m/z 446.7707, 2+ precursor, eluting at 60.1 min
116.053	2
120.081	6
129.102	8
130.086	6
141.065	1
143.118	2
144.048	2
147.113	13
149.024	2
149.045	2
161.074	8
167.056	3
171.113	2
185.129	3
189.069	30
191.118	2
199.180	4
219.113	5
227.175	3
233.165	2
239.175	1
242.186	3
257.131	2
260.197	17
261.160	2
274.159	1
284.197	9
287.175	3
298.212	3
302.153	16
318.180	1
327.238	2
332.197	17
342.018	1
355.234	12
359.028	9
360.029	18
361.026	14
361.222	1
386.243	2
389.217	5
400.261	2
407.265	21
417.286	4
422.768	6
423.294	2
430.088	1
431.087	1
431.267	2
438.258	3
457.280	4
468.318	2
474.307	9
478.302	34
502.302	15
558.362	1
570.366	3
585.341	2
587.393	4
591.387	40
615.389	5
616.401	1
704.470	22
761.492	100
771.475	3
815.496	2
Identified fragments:
mz,ion
147.113,y1
260.197,y2
407.265,y3
478.302,y4
591.387,y5
704.470,y6
761.492,y7
189.069,b2
302.153,b3
129.102,y1-18
130.086,y1-17
242.186,y2-18
161.074,a2
274.159,a3
438.258,precursor-17(2+)
143.118,internal GL-28
171.113,internal GL
185.129,internal LA
191.118,internal AF-28
199.180,internal LL-28
219.113,internal AF
227.175,internal LL
233.165,internal FL-28
261.160,internal FL
284.197,internal GLL
298.212,internal LLA
332.197,internal LAF
355.234,internal GLLA
120.081,F immonium
Top hit: MGLLAFLK (prob. 0.99)
Calculated mass: 891.5252 Da
Explained intensity: 74%
Observed mass: 891.527 Da

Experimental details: The sample is from Homo sapiens. Digestion was done with trypsin. The experiment used HCD for fragmentation.